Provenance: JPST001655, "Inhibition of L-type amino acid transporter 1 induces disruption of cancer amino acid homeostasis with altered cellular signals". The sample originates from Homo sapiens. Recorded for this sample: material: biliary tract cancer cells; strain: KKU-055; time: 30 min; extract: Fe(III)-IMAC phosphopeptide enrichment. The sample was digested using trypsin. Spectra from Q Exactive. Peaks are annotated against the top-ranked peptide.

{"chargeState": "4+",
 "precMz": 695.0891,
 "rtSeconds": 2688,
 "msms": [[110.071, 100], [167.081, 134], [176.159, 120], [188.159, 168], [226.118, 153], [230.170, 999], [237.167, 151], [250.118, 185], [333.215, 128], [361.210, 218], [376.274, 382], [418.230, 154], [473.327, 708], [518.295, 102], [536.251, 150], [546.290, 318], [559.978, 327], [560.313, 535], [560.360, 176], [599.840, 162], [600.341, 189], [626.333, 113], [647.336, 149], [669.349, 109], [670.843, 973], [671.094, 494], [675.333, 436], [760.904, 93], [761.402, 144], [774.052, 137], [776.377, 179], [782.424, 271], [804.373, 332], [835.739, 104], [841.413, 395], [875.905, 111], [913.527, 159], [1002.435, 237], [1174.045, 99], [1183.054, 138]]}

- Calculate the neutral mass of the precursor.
  2776.327 Da, found by subtracting 1.00728 from the m/z and multiplying the difference by 4.

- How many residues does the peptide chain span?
  Peptide length = 19 residues.

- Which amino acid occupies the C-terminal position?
  That is lysine (K).

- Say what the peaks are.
  internal-PQ = 226.118 | whole tag = 230.170 | y2 2+ = 237.167 | a1 = 333.215 | b1 = 361.210 | y1 = 376.274 | b2 = 418.230 | y2 = 473.327 | a3 = 518.295 | b3 = 546.290 | y12 3+ = 559.978 | y12 3+ isotope = 560.313 | y3 = 560.360 | y8 2+ = 599.840 | y8 2+ isotope = 600.341 | a4 = 647.336 | b4 = 675.333 | a5 = 776.377 | y11-NH3 2+ = 782.424 | b5 = 804.373 | y6 = 913.527 | b7-H3PO4 = 1002.435

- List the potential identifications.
  (tmt)-MGQEEES(ph)PPREERPQQSPK(tmt) (confidence 99%)

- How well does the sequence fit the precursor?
  Theoretical m/z = 695.0887, thus error = +0.6 ppm.

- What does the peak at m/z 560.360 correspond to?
  Ion: y3. m/z: 560.360. Corresponds to the last 3 residues (SPK), charge 1+.